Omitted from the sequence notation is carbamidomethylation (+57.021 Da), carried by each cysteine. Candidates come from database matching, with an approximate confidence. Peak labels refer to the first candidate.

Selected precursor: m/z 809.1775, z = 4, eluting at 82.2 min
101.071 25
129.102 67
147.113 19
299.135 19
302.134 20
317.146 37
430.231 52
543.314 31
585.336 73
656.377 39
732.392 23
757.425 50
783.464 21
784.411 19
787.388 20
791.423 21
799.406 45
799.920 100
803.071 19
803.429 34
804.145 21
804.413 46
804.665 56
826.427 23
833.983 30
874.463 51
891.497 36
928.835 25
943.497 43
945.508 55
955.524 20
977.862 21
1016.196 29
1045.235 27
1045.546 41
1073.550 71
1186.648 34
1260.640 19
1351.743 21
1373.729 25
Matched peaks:
585.336	y5
656.377	y6
757.425	y7
943.497	y8
783.464	y14²⁺
833.983	y15²⁺
891.497	y16²⁺
955.524	y17²⁺
928.835	y26³⁺
977.862	y27³⁺
1016.196	y28³⁺
302.134	b3
804.413	prec-H2O⁴⁺
804.665	prec-NH3⁴⁺
101.071	immonium Q
Rank 1: VSDFGLTKEASSTQDTGKLPVKWTAPEALR with an M+1 precursor (0.90)
Mods: none; Calculated mass: 3231.6776 Da; Source protein: Tyrosine-protein kinase CSK (CSK, P41240); Position in protein: 330-359; Order taken from the database: V1-S2, G5-T13, G17-K22, P26-R30
Another precursor seems to contribute: STQLLQAAAAEASLNK [z=2] - y1 147.113, b3 317.146, b4 430.231, b5 543.314, y7 732.392, y8 803.429, y9 874.463, y12 1186.648

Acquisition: Material from Homo sapiens was analysed. Proteolytic enzyme: trypsin. Which fragmentation method? HCD.